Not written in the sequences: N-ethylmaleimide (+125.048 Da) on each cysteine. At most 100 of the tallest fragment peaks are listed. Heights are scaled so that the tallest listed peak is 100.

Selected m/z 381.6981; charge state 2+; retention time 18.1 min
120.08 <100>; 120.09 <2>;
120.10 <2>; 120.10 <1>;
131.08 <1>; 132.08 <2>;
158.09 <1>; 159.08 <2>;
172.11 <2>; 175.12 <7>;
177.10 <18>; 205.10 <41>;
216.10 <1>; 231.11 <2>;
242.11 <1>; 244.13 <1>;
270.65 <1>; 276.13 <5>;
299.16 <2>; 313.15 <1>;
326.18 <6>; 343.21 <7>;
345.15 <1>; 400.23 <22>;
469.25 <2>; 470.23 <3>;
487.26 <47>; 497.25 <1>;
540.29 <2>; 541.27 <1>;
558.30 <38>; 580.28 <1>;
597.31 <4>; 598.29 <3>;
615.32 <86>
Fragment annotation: 120.08 [imm(F)] | 615.32 [y7] | 487.26 [y5] | 205.10 [b2] | 558.30 [y6] | 400.23 [y4] | 177.10 [a2] | 175.12 [y1] | 343.21 [y3] | 326.18 [y3-NH3] | 276.13 [b3] | 597.31 [y7-H2O] | 470.23 [y5-NH3] | 598.29 [y7-NH3] | 159.08 [int AS] | 540.29 [y6-H2O] | 469.25 [y5-H2O] | 299.16 [y7-H2O^2+] | 541.27 [y6-NH3] | 216.10 [int GAS] | 313.15 [int ASGP] | 131.08 [int AS-CO] | 244.13 [y5^2+] | 270.65 [y6-H2O^2+] | 242.11 [int SGP] | 345.15 [b4-H2O] | 158.09 [y1-NH3]
Sequences that fit:
1) FGASGPAR | 99%
Mods: none
Molecular formula: C33H51N11O10
Calculated mass: 761.3820 Da
Intensity explained: 97%
Bond coverage: 6 of 7
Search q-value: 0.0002
Measured neutral mass: 761.382 Da
Order not fixed by the main ion series: P6-A7

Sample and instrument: Species listed for the study: Yarrowia lipolytica and Rhodotorula toruloides. Conditions of this sample: strain: IFO0880; material: cells; method: label-free data-dependent acquisition, Orbitrap Fusion Lumos. Digestion enzyme: trypsin. Fragmented by HCD.